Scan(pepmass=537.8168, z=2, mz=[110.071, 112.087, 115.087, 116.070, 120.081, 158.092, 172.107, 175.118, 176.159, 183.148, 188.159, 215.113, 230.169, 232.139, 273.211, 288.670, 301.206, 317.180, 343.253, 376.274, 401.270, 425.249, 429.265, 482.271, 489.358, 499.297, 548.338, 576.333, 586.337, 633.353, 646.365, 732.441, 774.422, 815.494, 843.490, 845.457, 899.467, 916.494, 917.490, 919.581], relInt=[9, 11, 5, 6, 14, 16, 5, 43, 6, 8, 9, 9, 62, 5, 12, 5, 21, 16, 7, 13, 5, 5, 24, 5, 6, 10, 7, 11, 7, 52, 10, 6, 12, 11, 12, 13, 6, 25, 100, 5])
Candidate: (tmt)-AQFGPLGR, probability 99%
Elemental formula: C46[13C]4H80N13[15N]O12
Calculated monoisotopic mass: 1073.6185 Da
Precursor error: +0.5 ppm
Intensity explained: 58%
Cleavages seen: 6 of 7
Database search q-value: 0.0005
Protein match: Polyadenylate-binding protein-interacting protein 1 (NEMVEDRAFT_v1g241323, A7RXB2)
Organism: Nematostella vectensis
Marked peaks: 230.17 -> intact tag; 633.35 -> b4; 175.12 -> y1; 429.27 -> b2; 301.21 -> b1; 158.09 -> y1-NH3; 120.08 -> F immonium; 843.49 -> b6; 774.42 -> y7; 273.21 -> a1; 576.33 -> b3; 112.09 -> R-NH3 immonium; 815.49 -> a6; 646.37 -> y6; 499.30 -> y5; 215.11 -> y2-NH3; 548.34 -> a3; 482.27 -> y5-NH3; 232.14 -> y2; 425.25 -> y4-NH3; 401.27 -> a2

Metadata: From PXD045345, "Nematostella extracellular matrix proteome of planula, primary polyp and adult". The sample was prepared from Nematostella vectensis. Sample details: material: decellularized mesoglea (extracellular matrix). Proteolysis: trypsin. Acquisition instrument: Q Exactive.